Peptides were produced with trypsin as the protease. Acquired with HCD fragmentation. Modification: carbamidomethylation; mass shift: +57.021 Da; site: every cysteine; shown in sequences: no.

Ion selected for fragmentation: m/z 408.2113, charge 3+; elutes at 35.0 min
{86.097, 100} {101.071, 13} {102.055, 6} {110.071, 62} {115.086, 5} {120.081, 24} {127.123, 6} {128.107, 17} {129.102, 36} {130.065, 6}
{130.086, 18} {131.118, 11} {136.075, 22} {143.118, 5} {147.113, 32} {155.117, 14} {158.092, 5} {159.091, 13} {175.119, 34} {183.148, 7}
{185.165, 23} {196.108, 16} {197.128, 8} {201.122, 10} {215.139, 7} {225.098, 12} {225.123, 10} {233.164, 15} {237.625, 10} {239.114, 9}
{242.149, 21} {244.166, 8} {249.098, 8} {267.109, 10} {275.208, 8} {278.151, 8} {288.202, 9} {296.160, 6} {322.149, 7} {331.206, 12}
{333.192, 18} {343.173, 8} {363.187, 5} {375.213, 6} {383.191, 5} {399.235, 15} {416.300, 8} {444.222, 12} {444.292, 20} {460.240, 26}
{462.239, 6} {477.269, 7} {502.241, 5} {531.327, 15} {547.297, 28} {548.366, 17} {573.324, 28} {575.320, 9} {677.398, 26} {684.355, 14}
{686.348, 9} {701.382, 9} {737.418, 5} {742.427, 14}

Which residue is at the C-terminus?
That is lysine (K).

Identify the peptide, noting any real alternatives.
SHPPTQLEWK (almost certain)

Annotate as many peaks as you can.
147.113	y1 +K
333.192	y2 +W
462.239	y3 +E
575.320	y4 +L
225.098	b2 +SH
322.149	b3 +P
129.102	y1-H2O
130.086	y1-NH3
444.222	y3-H2O
686.348	y5-NH3
502.241	b5-H2O
278.151	int PPT-H2O
296.160	int PPT
86.097	imm(L/I)
101.071	imm(Q)
102.055	imm(E)
110.071	imm(H)
159.091	imm(W)